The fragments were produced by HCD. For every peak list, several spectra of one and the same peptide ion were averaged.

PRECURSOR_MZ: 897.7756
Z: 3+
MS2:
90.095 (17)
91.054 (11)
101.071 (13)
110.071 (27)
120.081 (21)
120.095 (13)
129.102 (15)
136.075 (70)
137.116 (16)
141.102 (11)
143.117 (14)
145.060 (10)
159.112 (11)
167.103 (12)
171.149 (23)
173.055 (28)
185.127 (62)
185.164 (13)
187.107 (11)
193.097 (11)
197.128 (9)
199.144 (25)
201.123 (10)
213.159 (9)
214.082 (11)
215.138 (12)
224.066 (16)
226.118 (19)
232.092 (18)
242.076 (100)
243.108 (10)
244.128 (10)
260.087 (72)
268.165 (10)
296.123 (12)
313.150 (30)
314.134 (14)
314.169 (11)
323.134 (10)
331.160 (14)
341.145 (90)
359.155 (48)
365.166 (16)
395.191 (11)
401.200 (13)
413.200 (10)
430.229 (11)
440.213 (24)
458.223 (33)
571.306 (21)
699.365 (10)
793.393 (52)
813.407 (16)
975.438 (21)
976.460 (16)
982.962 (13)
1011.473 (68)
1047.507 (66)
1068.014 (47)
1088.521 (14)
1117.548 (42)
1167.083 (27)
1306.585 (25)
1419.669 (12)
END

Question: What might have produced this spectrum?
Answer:
- DGSVVVLGYTDR[Label:13C(6)15N(4)]IGSDAYNQGLSER[Label:13C(6)15N(4)]: secure, 99%

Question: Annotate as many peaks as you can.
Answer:
- 242.076: b3-H2O
- 341.145: b4-H2O
- 260.087: b3
- 136.075: Y immonium
- 1011.473: y18(2+)
- 1047.507: y9
- 185.127: y1
- 793.393: y14(2+)
- 359.155: b4
- 1068.014: y19(2+)
- 1117.548: y20(2+)
- 458.223: b5
- 173.055: b2
- 1167.083: y21(2+)
- 1306.585: y12
- 199.144: int(VV)
- 440.213: b5-H2O
- 171.149: int(VV-CO)
- 571.306: y5
- 226.118: int(GSV-H2O)
- 232.092: a3
- 813.407: y7
- 331.160: a4
- 1088.521: b11-H2O
- 401.200: y3
- 982.962: y17(2+)
- 101.071: Q immonium
- 185.164: int(VL-CO)
- 1419.669: y13
- 430.229: a5
- 187.107: int(SV)
- 314.169: y2
- 159.112: int(SV-CO)
- 145.060: a2
- 201.123: int(LS)
- 243.108: int(NQ)
- 244.128: int(GSV)
- 699.365: y6
- 213.159: int(VL)

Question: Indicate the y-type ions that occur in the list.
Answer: y1, y2, y3, y5, y6, y7, y9, y12, y13, y14, y17, y18, y19, y20 and y21.

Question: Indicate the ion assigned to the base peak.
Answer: At m/z 242.076 the ion is b3-H2O, which denotes the first 3 residues (DGS), charge 1+ after loss of water.

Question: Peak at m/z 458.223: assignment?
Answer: Identity of m/z 458.223: b5 - the first 5 residues (DGSVV), charge 1+.